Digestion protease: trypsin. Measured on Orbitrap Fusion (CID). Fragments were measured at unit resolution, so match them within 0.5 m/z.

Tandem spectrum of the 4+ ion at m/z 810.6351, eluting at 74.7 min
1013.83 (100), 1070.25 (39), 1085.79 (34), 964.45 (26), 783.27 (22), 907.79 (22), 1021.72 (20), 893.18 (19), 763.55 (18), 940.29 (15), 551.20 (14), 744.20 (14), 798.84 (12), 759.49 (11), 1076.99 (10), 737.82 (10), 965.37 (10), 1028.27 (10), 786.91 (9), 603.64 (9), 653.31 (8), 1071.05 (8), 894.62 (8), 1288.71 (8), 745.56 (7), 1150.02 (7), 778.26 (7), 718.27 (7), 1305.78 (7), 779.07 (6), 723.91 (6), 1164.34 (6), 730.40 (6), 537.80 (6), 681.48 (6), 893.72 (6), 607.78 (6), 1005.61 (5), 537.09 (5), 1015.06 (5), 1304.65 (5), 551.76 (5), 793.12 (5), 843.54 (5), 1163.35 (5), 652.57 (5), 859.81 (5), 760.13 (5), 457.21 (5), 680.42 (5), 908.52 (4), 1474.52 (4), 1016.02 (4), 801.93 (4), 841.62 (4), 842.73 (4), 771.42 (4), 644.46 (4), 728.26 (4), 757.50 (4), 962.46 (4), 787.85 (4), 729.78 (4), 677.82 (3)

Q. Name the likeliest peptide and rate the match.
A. [TMT6plex]-GFTQDDAHIFC[Carbamidomethyl]TEEQIRDEVNGC[Carbamidomethyl]IR
Chance of being right: 99%
Alternatives: n/a

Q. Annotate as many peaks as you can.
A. b8++ 551.20; y11++ 680.42; b10++ 681.48; y6 718.27; y18+++ 759.49; b5 778.26; y19+++ 783.27; b6 893.18; y15++ 940.29; y8 962.46; b7 964.45; b7 iso1 965.37; y16++ 1013.83; y17++ 1070.25

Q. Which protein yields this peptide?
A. Threonine--tRNA ligase (thrS, Q8XE27), residues 378 to 402.

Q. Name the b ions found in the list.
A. b5, b6, b7, b8 and b10.